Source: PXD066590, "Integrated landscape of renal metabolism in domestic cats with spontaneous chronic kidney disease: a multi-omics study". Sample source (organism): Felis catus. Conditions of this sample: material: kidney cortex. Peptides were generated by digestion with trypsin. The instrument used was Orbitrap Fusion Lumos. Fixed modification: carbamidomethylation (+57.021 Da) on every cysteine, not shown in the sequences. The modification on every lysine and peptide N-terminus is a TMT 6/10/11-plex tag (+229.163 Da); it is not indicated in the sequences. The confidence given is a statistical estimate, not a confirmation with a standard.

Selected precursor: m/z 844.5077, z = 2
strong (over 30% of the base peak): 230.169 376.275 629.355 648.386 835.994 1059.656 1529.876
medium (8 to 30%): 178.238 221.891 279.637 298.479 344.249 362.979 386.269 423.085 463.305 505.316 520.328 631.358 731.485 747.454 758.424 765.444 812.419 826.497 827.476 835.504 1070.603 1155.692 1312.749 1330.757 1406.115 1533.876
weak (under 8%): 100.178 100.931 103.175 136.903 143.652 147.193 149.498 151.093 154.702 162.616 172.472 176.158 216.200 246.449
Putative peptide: RQDSLQLIEK
How sure: very strong
Molecular formula: C68[13C]8H132N18[15N]2O22 | Precursor mass error: -1.5 ppm | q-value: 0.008 | Protein: Complement C3 (C3, A0ABI8ASK7) | Position in protein: 1043-1052 | Protein's organism: Felis catus | Observed mass: 1687.001 Da
Fragment annotation: 230.17 whole tag, 376.28 y1, 386.27 b1, 505.32 y2, 629.36 b3, 731.49 y4, 835.50 p-H2O++, 835.99 p-NH3++, 1059.66 y7, 1070.60 b7, 1312.75 b9